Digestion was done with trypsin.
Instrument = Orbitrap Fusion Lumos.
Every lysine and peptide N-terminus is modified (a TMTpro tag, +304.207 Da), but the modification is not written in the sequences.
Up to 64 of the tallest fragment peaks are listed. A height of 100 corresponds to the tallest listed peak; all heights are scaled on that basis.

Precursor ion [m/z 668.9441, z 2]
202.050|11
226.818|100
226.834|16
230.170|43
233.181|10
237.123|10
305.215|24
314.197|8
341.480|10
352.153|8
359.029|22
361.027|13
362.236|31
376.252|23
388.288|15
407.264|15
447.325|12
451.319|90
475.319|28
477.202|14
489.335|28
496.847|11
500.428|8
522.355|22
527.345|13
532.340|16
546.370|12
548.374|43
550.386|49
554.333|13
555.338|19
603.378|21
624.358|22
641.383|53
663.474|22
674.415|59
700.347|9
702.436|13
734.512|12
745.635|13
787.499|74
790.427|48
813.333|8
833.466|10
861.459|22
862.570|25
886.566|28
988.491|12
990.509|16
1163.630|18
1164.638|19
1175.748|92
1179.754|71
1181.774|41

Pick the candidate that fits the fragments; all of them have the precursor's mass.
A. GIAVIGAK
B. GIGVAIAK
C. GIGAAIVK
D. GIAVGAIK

Final answer: C, GIGAAIVK. The b and y ions that match come to 6 for A, 8 for B, 12 for C and 6 for D.

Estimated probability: 0.95
Peaks accounted for: {"y1": 451.319, "y2": 550.386, "y3": 663.474, "y4": 734.512, "y6": 862.570, "b1": 362.236, "b2": 475.319, "b3": 532.340, "b4": 603.378, "b5": 674.415, "b6": 787.499, "b7": 886.566, "a2": 447.325, "tag ion": 305.215}